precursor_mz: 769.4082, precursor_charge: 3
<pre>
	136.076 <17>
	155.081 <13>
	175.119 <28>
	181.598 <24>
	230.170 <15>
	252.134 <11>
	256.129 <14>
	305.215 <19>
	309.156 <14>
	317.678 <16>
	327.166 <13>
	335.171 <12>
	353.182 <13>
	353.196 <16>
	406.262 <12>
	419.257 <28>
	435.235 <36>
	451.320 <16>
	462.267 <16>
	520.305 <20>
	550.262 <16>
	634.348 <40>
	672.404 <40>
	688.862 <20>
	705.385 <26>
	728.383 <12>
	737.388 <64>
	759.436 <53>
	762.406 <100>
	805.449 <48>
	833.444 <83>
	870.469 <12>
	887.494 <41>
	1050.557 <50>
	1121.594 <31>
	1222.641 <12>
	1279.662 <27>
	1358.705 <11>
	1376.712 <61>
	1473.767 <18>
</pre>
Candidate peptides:
1) [TMTpro]-NTNAGAPPGTAYQSPLSLSR (99%)
Mods: a TMTpro tag on the N-terminus
Calculated mass: 2305.1987 Da
Mass error: +1.8 ppm
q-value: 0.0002
Protein match: 2-oxoglutarate dehydrogenase complex component E1 (Ogdh, Q60597)
Species: Mus musculus
Residues the ladder does not order: P15-L16, S17-S19
Assignments: 175.119 -> y1, 462.267 -> y4, 672.404 -> y6, 759.436 -> y7, 887.494 -> y8, 1050.557 -> y9, 1121.594 -> y10, 1222.641 -> y11, 1279.662 -> y12, 1376.712 -> y13, 688.862 -> y13²⁺, 1473.767 -> y14, 737.388 -> y14²⁺, 419.257 -> b1, 520.305 -> b2, 634.348 -> b3, 705.385 -> b4, 762.406 -> b5, 833.444 -> b6, 870.469 -> y8-NH3, 1358.705 -> y13-H2O, 728.383 -> y14-H2O²⁺, 805.449 -> a6, 155.081 -> internal PG, 252.134 -> internal PPG, 256.129 -> internal PGT, 327.166 -> internal PGTA, 353.182 -> internal PPGT, 136.076 -> immonium Y, 305.215 -> cleaved tag

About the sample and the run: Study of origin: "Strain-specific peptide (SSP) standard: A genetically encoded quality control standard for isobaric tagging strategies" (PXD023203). The biological material was derived from Mus musculus. Recorded for this sample: material: liver; mixed channels: liver from 8 mouse strains (129S1/SvImJ, A/J, C57BL/6J, CAST/EiJ, NOD/ShiLtJ, NZO/HlLtJ, PWK/PhJ, WSB/EiJ). The protein sample was treated with trypsin for digestion. The instrument in this experiment was Orbitrap Eclipse; ions were fragmented by HCD.